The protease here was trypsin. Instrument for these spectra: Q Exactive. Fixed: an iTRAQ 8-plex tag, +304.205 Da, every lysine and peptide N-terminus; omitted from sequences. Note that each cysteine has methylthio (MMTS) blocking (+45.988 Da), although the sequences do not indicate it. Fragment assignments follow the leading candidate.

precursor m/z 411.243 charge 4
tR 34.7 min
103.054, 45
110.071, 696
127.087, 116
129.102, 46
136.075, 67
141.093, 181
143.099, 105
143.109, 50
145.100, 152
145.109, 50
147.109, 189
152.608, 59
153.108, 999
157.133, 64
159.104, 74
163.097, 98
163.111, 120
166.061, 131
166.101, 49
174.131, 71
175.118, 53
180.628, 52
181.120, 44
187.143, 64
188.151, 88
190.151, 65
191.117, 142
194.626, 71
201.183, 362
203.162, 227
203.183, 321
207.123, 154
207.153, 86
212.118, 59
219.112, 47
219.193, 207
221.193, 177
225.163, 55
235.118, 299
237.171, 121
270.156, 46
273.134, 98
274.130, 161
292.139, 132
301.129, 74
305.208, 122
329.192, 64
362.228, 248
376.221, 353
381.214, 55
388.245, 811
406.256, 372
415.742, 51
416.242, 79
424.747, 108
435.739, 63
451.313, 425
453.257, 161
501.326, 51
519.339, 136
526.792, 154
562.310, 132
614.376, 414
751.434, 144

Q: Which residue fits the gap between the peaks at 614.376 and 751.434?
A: The step is 137.058; histidine (H) has residue mass 137.059 and matches it.

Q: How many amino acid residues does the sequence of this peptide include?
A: 9 residues long.

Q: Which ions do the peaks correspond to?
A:
110.071 → immonium H
136.075 → immonium Y
292.139 → internal-GPH
305.208 → tag ion
376.221 → y3^2
406.256 → b1
424.747 → y4^2
451.313 → y1
453.257 → y5^2
501.326 → b2-H2O
519.339 → b2
526.792 → y6^2
562.310 → y7^2
614.376 → y2
751.434 → y3

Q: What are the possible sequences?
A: TIAFGPHYK (high)

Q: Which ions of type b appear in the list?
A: b1 and b2.